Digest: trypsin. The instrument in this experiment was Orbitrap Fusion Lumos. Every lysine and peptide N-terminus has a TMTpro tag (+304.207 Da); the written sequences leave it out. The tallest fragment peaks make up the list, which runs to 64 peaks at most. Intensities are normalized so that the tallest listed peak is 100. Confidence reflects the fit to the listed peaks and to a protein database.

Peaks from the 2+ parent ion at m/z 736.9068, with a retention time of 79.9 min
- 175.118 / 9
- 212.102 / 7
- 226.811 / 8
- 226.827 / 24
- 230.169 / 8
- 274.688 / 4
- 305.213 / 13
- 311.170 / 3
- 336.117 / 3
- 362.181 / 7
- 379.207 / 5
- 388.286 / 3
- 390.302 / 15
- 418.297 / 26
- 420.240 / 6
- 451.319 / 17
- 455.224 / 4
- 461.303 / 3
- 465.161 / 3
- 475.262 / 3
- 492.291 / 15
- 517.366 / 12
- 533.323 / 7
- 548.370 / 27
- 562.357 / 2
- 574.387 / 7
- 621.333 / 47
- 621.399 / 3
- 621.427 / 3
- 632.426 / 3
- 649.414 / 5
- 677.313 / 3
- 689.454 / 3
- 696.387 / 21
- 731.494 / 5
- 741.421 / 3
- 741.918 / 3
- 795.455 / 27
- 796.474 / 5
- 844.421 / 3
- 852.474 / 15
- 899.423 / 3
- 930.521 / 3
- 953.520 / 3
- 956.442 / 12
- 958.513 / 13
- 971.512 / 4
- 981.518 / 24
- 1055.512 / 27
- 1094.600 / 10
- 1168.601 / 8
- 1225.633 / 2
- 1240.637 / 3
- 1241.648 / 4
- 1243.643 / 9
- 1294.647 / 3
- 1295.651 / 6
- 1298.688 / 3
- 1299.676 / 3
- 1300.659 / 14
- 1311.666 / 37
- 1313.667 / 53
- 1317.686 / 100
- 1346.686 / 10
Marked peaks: y1+ +R (175.118), y3+ +FG (379.207), y4+ +I (492.291), y5+ +E (621.333), y5++ (311.170), y7+ +YD (899.423), y8+ +G (956.442), y9+ +V (1055.512), b1+ +I (418.297), b2+ +V (517.366), b3+ +G (574.387), b5+ +YD (852.474), b6+ +E (981.518), b7+ +I (1094.600), b9+ +FG (1298.688), y3-NH3+ (362.181), y4-NH3+ (475.262), a1+ (390.302), a6+ (953.520), internal GYD (336.117), internal GYDE (465.161), intact tag (305.213)
Matches:
#1 IVGYDEIFGR (secure, 99%)
Modified residues: only the fixed ones; Molecular formula: C62[13C]7H106N14[15N]2O19; Theoretical neutral mass: 1471.7996 Da; Explained intensity: 36%; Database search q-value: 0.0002